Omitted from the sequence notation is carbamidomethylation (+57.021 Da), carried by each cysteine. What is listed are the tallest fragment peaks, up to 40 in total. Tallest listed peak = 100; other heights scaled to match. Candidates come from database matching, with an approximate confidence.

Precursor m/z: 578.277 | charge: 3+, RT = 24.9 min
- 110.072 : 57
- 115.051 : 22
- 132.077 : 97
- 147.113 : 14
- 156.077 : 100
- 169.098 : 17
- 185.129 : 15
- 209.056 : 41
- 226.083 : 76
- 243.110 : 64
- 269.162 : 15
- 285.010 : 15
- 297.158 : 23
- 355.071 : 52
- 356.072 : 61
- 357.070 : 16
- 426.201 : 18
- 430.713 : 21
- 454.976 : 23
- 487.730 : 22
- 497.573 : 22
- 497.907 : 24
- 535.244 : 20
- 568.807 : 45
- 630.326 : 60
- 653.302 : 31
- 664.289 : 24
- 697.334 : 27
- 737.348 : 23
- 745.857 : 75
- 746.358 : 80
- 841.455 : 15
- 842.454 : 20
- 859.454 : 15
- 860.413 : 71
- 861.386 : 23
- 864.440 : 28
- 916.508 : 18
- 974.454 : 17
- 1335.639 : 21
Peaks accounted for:
156.077: y1
269.162: y2
630.326: y5
864.440: y7
697.334: y12^2
745.857: y13^2
497.573: y13^3
243.110: b2
653.302: y11-NH3^2
737.348: y13-NH3^2
226.083: b2-NH3
297.158: int(QPA)
426.201: int(PAQE)
110.072: H immonium
497.907: y13^3 13C
746.358: y13^2 13C
Peptide call: NQPAQENSPHPTYLH - 90%
Modifications: none | Theoretical neutral mass: 1731.7965 Da | Organism: Homo sapiens | Precursor neutral mass: 1731.809 Da | Stretches of unproven order: N1-Q2, A4-S8, P9-H10, P11-Y13

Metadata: The sample was taken from Homo sapiens. Fragmentation mode: HCD.